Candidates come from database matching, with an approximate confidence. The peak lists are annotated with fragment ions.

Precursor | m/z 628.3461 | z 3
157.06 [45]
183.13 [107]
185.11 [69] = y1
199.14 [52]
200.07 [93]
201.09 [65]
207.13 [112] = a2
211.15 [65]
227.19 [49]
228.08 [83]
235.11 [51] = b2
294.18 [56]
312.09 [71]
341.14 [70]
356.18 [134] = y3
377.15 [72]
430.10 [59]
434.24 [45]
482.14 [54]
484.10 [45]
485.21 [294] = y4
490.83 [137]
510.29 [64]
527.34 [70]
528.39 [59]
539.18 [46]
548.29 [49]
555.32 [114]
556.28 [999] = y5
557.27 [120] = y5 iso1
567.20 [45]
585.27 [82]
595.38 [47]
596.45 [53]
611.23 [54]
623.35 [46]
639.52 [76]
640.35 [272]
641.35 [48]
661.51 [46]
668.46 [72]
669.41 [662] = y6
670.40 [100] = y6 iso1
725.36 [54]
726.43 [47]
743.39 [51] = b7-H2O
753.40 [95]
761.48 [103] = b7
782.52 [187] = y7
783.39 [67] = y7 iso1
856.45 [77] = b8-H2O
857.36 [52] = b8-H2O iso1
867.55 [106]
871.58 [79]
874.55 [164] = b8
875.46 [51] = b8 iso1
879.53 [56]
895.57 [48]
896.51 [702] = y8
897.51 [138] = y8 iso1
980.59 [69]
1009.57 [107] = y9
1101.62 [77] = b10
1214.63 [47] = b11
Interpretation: FSPLTTNLINLLAENGR[Label:13C(6)15N(4)] (99%)
Modifications: a heavy SILAC label on R17
Elemental formula: C77[13C]6H137N19[15N]4O26
Theoretical neutral mass: 1882.0188 Da
Precursor mass error: -1.2 ppm
Bonds covered: 10 of 16
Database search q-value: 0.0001
Protein match: ATP synthase peripheral stalk subunit OSCP, mitochondrial (ATP5PO, P48047)
Protein positions: 101-117
Precursor neutral mass: 1882.016 Da

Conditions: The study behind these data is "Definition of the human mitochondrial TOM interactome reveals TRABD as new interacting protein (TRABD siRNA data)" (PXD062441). Sample origin: Homo sapiens. Digestion enzyme: trypsin. These are HCD spectra acquired on Orbitrap Ascend. MS2 resolution: low (0.5 m/z tolerance).